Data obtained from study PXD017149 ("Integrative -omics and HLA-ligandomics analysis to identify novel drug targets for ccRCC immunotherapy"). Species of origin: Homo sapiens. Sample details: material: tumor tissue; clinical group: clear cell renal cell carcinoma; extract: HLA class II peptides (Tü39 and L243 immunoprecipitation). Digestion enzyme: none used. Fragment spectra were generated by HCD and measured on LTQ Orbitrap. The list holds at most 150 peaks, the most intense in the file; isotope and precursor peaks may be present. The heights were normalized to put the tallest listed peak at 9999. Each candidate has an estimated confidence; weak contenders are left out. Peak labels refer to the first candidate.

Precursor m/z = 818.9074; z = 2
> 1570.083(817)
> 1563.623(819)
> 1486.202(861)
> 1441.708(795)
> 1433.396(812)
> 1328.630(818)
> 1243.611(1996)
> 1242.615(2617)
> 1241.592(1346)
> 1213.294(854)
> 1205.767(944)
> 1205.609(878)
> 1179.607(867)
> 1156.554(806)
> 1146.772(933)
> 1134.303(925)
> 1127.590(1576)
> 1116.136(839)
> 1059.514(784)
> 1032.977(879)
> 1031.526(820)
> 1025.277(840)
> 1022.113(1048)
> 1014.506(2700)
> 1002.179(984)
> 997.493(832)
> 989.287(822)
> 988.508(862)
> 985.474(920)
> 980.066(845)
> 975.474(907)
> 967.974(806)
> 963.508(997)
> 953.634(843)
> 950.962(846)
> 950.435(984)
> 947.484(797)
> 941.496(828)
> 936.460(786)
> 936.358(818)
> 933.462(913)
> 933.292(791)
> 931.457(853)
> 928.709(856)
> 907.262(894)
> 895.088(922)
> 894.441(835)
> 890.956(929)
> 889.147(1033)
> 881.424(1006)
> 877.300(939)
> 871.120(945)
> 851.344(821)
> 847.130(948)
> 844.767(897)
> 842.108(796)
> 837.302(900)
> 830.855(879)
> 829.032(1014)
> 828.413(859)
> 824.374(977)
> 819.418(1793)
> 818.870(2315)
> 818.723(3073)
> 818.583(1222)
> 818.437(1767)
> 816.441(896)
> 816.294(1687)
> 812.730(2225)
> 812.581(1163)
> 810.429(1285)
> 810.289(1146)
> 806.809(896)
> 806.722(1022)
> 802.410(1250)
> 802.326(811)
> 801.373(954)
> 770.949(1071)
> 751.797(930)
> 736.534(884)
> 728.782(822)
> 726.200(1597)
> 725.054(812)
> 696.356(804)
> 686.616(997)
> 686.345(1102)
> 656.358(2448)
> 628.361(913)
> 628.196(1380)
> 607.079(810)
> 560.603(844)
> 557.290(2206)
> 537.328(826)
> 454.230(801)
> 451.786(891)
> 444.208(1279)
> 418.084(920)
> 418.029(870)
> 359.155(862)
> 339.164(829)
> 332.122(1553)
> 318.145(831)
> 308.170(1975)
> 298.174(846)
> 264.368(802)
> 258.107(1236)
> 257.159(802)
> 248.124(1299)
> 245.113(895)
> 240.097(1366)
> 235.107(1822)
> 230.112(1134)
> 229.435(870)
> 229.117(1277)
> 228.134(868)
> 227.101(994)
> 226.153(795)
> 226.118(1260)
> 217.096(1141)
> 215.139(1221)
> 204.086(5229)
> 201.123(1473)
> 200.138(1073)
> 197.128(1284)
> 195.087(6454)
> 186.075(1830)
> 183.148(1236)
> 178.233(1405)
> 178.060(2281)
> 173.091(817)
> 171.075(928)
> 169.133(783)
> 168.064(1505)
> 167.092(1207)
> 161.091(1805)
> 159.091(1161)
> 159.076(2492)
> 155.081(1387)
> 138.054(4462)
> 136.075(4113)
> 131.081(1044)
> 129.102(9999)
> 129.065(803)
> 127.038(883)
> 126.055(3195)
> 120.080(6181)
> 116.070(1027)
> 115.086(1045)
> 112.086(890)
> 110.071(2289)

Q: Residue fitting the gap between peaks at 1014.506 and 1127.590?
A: The residue matching the gap of 113.084 is leucine or isoleucine (L/I), residue mass 113.084.

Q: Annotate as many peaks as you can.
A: 161.091 -> y2+ +AA | 248.124 -> y3+ +S | 200.138 -> b2+ +AK | 444.208 -> b4+ +ED | 557.290 -> b5+ +I | 656.358 -> b6+ +V | 1014.506 -> b9+ +TEQ | 1127.590 -> b10+ +I | 1242.615 -> b11+ +D | 230.112 -> y3-H2O+ | 686.345 -> b12-H2O++ | 628.361 -> a6+ | 120.080 -> Imm-F | 1243.611 -> b11+ iso1

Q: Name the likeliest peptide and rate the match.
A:
#1 AKEDIVTEQIDFSAA 0.99

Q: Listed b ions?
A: b2, b4, b5, b6, b9, b10 and b11.

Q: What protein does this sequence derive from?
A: PALM2-AKAP2 fusion protein (PALM2AKAP2, Q9Y2D5), residues 543 to 557.

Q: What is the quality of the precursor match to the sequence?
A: The expected m/z is 818.9069, making the error +0.7 ppm.